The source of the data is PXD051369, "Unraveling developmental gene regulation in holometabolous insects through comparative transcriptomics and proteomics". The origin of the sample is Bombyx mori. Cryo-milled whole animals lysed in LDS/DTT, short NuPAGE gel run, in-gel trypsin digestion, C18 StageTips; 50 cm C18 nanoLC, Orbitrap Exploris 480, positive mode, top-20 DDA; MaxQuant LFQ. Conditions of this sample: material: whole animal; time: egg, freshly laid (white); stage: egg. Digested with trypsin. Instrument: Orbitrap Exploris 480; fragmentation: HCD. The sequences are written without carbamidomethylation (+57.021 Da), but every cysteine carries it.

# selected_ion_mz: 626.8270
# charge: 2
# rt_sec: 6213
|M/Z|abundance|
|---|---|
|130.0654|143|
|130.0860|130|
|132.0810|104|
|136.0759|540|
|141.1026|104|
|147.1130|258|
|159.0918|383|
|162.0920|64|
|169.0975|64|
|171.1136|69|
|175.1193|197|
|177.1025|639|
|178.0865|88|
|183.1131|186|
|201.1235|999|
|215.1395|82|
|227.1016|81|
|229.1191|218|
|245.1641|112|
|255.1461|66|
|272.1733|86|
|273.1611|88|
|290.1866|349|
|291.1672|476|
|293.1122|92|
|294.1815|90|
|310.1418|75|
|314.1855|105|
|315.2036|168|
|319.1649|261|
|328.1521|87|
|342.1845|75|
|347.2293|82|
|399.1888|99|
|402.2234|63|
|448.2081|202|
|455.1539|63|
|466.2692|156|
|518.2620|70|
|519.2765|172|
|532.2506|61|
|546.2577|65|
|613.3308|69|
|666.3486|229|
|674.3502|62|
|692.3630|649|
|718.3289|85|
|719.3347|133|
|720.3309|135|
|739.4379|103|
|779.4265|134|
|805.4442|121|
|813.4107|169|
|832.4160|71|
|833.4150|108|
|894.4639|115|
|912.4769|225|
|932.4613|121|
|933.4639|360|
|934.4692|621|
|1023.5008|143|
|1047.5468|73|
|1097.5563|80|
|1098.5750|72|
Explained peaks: y1 +K (147.1130); y2 +F (294.1815); y4 +TA (466.2692); y6 +PE (692.3630); y7 +I (805.4442); y9 +YE (1097.5563); b2 +[+42.0106]-LY (319.1649); b3 +E (448.2081); y1-NH3 (130.0860); y6-H2O (674.3502); a2 (291.1672); int(PET-H2O) (310.1418); int(PET) (328.1521); int(PETA) (399.1888); int(PETAF) (546.2577); imm Y (136.0759)
Best candidate: [+42.0106]-LYEIPETAFK
Confidence: probable
Mods: acetylation on the N-terminus; Intensity explained: 29%; Bonds covered: 7 of 9; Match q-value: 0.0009; Species: Bombyx mori; Measured neutral mass: 1251.639 Da